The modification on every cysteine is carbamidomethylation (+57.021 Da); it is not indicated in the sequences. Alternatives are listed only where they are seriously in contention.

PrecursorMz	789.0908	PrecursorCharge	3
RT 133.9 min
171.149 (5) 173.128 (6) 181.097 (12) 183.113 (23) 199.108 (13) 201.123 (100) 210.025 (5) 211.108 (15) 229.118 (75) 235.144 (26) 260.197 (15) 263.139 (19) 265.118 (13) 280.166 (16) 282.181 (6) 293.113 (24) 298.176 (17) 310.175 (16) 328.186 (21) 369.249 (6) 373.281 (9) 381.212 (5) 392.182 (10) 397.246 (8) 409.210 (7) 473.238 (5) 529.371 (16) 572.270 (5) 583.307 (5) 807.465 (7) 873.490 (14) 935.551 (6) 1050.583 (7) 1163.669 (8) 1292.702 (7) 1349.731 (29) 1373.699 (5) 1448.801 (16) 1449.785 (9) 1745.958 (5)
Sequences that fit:
- EVVYEPTVVGELDKYDGVLLK | 99%
Chemical formula: C109H173N23O35; Share of listed intensity explained: 87%; Bonds covered: 13 of 20; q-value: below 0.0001; Source protein: Large ribosomal subunit protein bL21m (LtaPh_1407700, A0A640KH80)
Peaks accounted for: int(PT-H2O) at 181.097, int(PT) at 199.108, a2 at 201.123, b2-H2O at 211.108, b2 at 229.118, int(VY-CO) at 235.144, y2 at 260.197, int(VY) at 263.139, int(YE-CO) at 265.118, int(PTV-H2O) at 280.166, int(YE) at 293.113, int(PTV) at 298.176, b3-H2O at 310.175, b3 at 328.186, y3 at 373.281, int(VYE) at 392.182, int(PTVV) at 397.246, b4-H2O at 473.238, y5 at 529.371, int(PTVVGE) at 583.307, y7 at 807.465, y16²⁺ at 873.490, y8 at 935.551, y9 at 1050.583, y10 at 1163.669, y11 at 1292.702, y12 at 1349.731, y13 at 1448.801, y16 at 1745.958

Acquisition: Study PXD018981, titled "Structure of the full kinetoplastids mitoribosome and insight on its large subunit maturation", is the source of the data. Species listed for the study: Leishmania tarentolae and Trypanosoma cruzi cruzi. Proteins were digested with trypsin. Instrument = Q Exactive; fragmentation = HCD.